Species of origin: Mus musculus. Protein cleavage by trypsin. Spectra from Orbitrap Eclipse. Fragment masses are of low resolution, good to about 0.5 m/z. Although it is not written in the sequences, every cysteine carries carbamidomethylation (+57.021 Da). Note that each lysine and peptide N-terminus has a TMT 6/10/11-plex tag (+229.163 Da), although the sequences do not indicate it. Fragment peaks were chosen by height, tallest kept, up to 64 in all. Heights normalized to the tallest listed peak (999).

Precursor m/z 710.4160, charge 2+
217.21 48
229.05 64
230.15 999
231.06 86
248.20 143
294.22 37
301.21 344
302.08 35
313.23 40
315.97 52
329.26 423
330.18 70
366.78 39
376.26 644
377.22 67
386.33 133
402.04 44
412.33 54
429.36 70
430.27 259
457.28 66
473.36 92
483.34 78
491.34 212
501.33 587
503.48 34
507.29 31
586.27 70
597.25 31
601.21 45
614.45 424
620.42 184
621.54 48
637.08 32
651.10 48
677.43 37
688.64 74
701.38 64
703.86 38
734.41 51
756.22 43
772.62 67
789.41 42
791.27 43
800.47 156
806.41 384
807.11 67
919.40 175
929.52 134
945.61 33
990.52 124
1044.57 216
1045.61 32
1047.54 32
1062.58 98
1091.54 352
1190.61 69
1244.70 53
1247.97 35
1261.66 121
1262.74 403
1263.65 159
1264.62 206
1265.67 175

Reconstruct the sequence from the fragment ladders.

The precursor sits at m/z 710.4160 with charge 2+, so the neutral mass is 1418.817 Da.

y ions, from the C-terminus, starting at water plus a proton (19.018):
y1 376.26: +357.24 = K(+229.16)
y2 491.34: +115.08 = D
y3 620.42: +129.08 = E
y4 806.41: +185.99 = W
y5 919.40: +112.99 = L/I
y6 990.52: +71.12 = A
y7 1091.54: +101.02 = T
From the last y ion up to MH+: 328.28 = V with the terminal +229.16

b ladder, starting at 1.007 for a proton, read from the N-terminus:
b1 329.26: +328.25 = V with the terminal +229.16
b2 430.27: +101.01 = T
b3 501.33: +71.06 = A
b4 614.45: +113.12 = L/I
b5 800.47: +186.02 = W
b6 929.52: +129.05 = E
b7 1044.57: +115.05 = D
MH+ - H2O - last b ion: 357.24 = K(+229.16)

So the match is VTALWEDK, and its mass works out to 1418.818 Da. These steps cannot tell L from I.

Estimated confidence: 99%
Peak annotations:
* 301.21 = a1
* 329.26 = b1
* 376.26 = y1
* 377.22 = y1 isotope
* 412.33 = b2-H2O
* 430.27 = b2
* 473.36 = a3
* 483.34 = b3-H2O
* 491.34 = y2
* 501.33 = b3
* 614.45 = b4
* 620.42 = y3
* 621.54 = y3 isotope
* 701.38 = precursor-H2O++
* 789.41 = y4-NH3
* 800.47 = b5
* 806.41 = y4
* 919.40 = y5
* 929.52 = b6
* 990.52 = y6
* 1044.57 = b7
* 1045.61 = b7 isotope
* 1091.54 = y7